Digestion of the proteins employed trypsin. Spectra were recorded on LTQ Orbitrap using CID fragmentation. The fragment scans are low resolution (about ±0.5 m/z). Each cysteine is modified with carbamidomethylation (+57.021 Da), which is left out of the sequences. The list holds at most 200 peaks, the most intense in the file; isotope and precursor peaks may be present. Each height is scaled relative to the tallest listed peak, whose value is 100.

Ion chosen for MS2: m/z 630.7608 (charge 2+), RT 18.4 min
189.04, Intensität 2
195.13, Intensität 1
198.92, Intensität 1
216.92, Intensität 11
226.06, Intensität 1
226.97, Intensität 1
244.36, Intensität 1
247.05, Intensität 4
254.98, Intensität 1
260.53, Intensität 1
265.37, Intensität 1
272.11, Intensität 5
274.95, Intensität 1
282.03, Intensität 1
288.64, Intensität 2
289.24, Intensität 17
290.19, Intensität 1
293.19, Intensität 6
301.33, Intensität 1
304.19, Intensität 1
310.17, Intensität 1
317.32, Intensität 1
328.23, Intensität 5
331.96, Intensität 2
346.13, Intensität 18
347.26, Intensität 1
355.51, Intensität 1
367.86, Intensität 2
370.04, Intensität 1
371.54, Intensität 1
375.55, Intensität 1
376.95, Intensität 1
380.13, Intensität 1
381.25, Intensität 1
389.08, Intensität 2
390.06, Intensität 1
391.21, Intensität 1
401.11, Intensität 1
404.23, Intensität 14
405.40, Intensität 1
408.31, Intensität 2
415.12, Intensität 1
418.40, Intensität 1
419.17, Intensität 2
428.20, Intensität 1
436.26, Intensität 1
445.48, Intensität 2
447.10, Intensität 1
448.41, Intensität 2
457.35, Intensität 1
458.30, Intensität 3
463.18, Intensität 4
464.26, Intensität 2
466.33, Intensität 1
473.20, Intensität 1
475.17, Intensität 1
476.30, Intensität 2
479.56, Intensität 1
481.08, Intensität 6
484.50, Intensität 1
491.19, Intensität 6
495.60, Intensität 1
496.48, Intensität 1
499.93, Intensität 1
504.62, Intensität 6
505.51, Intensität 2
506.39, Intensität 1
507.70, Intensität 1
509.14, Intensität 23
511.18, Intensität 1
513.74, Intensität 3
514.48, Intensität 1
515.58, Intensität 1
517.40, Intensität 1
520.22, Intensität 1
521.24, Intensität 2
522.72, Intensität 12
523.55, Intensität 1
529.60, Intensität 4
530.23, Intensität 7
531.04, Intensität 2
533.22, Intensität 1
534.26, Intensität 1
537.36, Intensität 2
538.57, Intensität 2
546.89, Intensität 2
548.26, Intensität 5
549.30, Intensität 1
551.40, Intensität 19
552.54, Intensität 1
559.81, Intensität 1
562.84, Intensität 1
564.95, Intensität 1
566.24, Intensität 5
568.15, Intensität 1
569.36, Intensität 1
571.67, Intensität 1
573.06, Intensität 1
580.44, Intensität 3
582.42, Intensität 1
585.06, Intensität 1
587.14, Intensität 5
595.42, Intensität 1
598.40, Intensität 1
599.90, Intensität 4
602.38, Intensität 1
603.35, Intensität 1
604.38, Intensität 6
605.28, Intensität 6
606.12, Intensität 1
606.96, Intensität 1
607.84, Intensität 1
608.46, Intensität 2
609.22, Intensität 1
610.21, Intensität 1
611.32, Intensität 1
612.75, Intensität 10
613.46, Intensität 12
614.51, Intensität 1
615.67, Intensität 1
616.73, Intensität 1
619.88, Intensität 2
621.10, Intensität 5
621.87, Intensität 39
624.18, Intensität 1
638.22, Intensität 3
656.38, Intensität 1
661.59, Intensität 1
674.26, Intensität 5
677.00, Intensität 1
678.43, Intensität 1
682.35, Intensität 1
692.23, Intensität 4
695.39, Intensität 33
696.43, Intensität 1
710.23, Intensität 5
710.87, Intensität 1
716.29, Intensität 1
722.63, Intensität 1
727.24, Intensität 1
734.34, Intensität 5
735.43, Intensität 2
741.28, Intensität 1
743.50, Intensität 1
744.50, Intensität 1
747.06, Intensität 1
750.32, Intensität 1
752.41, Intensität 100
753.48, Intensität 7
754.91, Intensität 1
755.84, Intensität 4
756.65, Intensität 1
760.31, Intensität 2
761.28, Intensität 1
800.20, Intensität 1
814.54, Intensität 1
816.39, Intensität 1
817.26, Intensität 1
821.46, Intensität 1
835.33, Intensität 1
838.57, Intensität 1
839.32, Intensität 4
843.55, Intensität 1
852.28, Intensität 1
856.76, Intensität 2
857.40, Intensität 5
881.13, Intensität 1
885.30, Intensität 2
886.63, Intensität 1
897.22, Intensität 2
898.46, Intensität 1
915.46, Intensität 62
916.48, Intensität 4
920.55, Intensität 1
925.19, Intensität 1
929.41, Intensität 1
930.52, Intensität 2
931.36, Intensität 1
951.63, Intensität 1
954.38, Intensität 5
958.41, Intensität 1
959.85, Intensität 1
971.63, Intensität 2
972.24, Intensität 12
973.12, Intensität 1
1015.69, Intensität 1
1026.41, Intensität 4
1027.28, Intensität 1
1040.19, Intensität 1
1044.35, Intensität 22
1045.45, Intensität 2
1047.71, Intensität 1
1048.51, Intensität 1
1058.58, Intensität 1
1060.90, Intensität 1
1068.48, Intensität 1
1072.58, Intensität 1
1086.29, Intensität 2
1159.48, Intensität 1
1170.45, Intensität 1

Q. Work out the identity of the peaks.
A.
ion	m/z
y2	289.24
y3	404.23
y4	551.40
y6	695.39
y7	752.41
y8	915.46
y8²⁺	458.30
y9	1044.35
y9²⁺	522.72
y10²⁺	580.44
b2	216.92
b3	346.13
b4	509.14
b5	566.24
b7	710.23
b8	857.40
b9	972.24
y2-NH3	272.11
y7-H2O	734.34
y9-H2O	1026.41
b3-H2O	328.23
b4-H2O	491.19
b5-H2O	548.26
b7-H2O	692.23
b8-H2O	839.32
b9-H2O	954.38
p-H2O²⁺	621.87
y3 isotope	405.40
b5-H2O isotope	549.30
y4 isotope	552.54
y6 isotope	696.43
y7 isotope	753.48
y8 isotope	916.48
b9 isotope	973.12
y9-H2O isotope	1027.28
y9 isotope	1045.45

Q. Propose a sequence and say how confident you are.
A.
  TDEYGGSFDNR [0.99]

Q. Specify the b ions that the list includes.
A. b2, b3, b4, b5, b7, b8 and b9.

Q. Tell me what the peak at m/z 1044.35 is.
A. Ion y9 is the peak at m/z 1044.35: the last 9 residues (EYGGSFDNR), charge 1+.

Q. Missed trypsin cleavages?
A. No, none.

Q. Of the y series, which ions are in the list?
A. y2, y3, y4, y6, y7, y8, y9 and y10.